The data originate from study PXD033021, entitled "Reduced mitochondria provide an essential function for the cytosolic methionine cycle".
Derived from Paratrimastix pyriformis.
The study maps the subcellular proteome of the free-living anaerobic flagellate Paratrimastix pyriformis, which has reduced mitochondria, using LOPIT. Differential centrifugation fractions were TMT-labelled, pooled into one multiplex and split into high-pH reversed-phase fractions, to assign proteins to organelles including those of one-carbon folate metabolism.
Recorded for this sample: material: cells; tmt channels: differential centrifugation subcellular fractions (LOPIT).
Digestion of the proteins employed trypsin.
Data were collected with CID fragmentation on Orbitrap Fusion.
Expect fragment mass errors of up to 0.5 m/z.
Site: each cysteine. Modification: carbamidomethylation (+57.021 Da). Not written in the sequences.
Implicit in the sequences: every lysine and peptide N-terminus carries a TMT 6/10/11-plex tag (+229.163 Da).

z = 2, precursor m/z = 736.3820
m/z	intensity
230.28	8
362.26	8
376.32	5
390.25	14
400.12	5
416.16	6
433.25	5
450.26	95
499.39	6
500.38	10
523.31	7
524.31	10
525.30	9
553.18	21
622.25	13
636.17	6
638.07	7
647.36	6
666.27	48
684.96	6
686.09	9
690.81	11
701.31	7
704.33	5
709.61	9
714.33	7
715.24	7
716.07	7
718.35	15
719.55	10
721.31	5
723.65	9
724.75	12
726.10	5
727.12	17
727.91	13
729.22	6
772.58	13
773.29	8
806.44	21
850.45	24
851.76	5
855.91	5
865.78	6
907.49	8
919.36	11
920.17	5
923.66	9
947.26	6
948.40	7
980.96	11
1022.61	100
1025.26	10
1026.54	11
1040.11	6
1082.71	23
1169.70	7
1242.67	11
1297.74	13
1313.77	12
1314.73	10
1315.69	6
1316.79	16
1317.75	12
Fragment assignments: 450.26 (y(3)), 622.25 (y(5)), 806.44 (y(7)), 919.36 (y(8)), 1082.71 (y(9)), 390.25 (b(1)), 553.18 (b(2)), 666.27 (b(3)), 850.45 (b(5)), 907.49 (b(6)), 1022.61 (b(7)), 1169.70 (b(8)), 1297.74 (b(9)), 433.25 (y(3)-17), 718.35 (y(6)-17), 362.26 (a(1)), 920.17 (y(8) M+1)
Peptide call: CYLALGDFQR, very high
Modified residues: only the fixed ones; Calculated monoisotopic mass: 1470.7492 Da; Explained intensity: 52%; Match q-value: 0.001; From protein: DnaJ subfamily C member 7 (PAPYR_2266, A0ABQ8UT24); Protein positions: 96-105; Taxon: Paratrimastix pyriformis; Neutral mass: 1470.749 Da; Stretches of unproven order: A4-L5